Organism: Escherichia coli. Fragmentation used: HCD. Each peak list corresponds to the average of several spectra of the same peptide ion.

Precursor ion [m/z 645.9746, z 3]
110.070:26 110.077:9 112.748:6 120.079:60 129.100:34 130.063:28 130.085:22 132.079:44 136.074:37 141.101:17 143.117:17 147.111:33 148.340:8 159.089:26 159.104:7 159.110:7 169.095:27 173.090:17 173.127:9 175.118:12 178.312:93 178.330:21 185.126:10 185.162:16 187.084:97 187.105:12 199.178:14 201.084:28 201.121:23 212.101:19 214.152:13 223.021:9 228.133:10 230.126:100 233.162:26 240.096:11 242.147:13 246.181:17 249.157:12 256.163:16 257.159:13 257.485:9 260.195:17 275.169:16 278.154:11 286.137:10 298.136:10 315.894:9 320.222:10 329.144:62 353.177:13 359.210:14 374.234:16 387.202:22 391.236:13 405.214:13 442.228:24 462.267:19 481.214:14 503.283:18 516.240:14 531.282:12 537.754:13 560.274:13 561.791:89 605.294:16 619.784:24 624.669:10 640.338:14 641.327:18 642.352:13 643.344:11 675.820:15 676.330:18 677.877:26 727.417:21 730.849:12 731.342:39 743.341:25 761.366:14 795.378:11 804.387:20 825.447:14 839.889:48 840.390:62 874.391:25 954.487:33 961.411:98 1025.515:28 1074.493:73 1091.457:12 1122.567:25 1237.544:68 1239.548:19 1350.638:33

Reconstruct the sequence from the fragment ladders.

Precursor at m/z 645.9746 and 3+, hence neutral mass 1934.902 Da.

The y series is read from the C-terminus and starts from water plus a proton (19.018):
y1 147.111: +128.093 = K
y2 275.169: +128.058 = Q
y3 374.234: +99.065 = V
y4 503.283: +129.049 = E
y5 640.338: +137.055 = H
y6 743.341: +103.003 = C
y7 874.391: +131.050 = M
y8 961.411: +87.020 = S
y9 1074.493: +113.082 = L/I
y10 1237.544: +163.051 = Y
y11 1350.638: +113.094 = L/I
Subtract the last y ion from the whole peptide (MH+): 585.27 = an unresolved gap

Partial sequence: [585.27 Da]LYLSMCHEVQK. L stands for leucine or isoleucine, which have the same mass.

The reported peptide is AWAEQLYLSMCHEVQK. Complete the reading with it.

AWAEQ weighs 585.255, for the gap of 585.27.
Calculated mass 1934.902 Da; observed 1934.902 Da.

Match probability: 99%
Annotated peaks:
y_1 147.111
y_2 275.169
y_3 374.234
y_4 503.283
y_5 640.338
y_6 743.341
y_7 874.391
y_8 961.411
y_8^2+ 481.214
y_9 1074.493
y_9^2+ 537.754
y_10 1237.544
y_11 1350.638
y_11^2+ 675.820
y_13^2+ 804.387
y_14^2+ 839.889
y_1-H2O 129.100
y_1-NH3 130.085
y_2-H2O 257.159
y_12-H2O^2+ 730.849
y_12-NH3^2+ 731.342
y_13-H2O^2+ 795.378
a_2 230.126
internal AEQ 329.144
internal QLY 405.214
internal AEQL 442.228
immonium H 110.070
immonium Y 136.074
immonium W 159.089
y_11^2+ iso1 676.330
y_14^2+ iso1 840.390